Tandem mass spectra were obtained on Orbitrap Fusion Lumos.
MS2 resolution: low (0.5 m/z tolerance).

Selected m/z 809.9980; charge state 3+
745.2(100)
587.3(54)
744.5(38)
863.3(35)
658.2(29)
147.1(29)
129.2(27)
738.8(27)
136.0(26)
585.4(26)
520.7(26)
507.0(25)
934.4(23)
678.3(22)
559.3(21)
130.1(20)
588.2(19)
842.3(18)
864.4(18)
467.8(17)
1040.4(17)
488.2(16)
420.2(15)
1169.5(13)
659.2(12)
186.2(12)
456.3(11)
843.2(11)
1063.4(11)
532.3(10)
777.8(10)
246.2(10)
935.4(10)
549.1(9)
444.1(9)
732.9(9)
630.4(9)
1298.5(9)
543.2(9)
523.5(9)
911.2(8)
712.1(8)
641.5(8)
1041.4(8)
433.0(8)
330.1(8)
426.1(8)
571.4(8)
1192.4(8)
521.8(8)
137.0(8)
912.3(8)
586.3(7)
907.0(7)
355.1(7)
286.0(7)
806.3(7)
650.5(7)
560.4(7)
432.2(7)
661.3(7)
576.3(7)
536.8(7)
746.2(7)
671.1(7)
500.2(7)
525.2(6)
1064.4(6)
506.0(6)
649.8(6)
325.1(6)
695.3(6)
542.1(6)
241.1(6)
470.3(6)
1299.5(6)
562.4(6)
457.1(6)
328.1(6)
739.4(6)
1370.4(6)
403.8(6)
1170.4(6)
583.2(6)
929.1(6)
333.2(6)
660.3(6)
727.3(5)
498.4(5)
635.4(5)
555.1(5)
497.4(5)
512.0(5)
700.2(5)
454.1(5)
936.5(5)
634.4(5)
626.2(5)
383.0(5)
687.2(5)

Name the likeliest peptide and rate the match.
RETTVAS[Phospho]DS[Phospho]EEEAGKEESSVK
Reliability: secure, 99%

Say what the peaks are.
y1 at 147.1, y2 at 246.2, y3 at 333.2, y4 at 420.2, y5 at 549.1, y6 at 678.3, y7 at 806.3, y8 at 863.3, y8^2+ at 432.2, y9 at 934.4, y9^2+ at 467.8, y10 at 1063.4, y11 at 1192.4, y13^2+ at 745.2, b4 at 488.2, b5 at 587.3, b6 at 658.2, b6^2+ at 330.1, y10-18^2+ at 523.5, b4-18 at 470.3, b7-98 at 727.3, b8-98 at 842.3, b11-98^2+ at 634.4, b12-18^2+ at 738.8, a5 at 559.3, a6 at 630.4, a1 or y1-18 at 129.2, y10^2+ or y5-17 at 532.3, b5 isotope at 588.2, b6 isotope at 659.2, b8-98 isotope at 843.2, y8 isotope at 864.4, y9 isotope at 935.4, y10 isotope at 1064.4